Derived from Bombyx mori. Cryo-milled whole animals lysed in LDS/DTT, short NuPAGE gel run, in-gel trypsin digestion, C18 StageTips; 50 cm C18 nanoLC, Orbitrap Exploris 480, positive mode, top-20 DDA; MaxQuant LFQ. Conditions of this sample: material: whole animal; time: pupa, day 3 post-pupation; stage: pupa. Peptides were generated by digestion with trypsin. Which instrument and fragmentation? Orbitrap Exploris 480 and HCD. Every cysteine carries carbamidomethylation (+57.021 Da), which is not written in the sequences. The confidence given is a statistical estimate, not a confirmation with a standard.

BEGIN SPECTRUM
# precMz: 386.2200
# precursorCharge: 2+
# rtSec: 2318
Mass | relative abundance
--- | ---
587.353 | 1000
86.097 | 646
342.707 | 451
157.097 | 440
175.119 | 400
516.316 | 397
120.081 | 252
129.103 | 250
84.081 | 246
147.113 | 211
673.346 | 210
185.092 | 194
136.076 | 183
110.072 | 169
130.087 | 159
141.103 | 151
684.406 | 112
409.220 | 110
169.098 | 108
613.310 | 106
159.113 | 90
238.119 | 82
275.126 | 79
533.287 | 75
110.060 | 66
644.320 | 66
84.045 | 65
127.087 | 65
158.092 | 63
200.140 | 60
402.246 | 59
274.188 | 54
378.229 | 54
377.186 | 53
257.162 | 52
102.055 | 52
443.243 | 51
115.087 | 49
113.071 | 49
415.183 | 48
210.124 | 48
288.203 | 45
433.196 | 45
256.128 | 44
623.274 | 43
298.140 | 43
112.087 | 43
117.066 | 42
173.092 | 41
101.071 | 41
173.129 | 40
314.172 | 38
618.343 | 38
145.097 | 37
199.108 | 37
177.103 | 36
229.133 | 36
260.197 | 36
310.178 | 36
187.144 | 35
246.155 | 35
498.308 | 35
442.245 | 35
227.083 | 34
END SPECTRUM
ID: SPAELVR, probability 90%
Calculated monoisotopic mass: 770.4287 Da
Precursor mass error: -4.2 ppm
Intensity explained: 56%
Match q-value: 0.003
Source protein: Protein Mo25 (A0A8R2MAX9)
Location: 10-16
Organism: Bombyx mori
Order taken from the database: E4-L5
Peaks accounted for:
* 84.045 = imm. E-H2O
* 86.097 = imm. L/I
* 102.055 = imm. E
* 112.087 = imm. R-NH3
* 141.103 = int. PA-CO
* 157.097 = a2
* 158.092 = y1-NH3
* 169.098 = int. PA
* 175.119 = y1
* 185.092 = b2
* 238.119 = b3-H2O
* 256.128 = b3
* 257.162 = y2-NH3
* 274.188 = y2
* 298.140 = int. PAE
* 314.172 = int. AEL
* 342.707 = y6 2+
* 498.308 = y4-H2O
* 516.316 = y4
* 587.353 = y5
* 684.406 = y6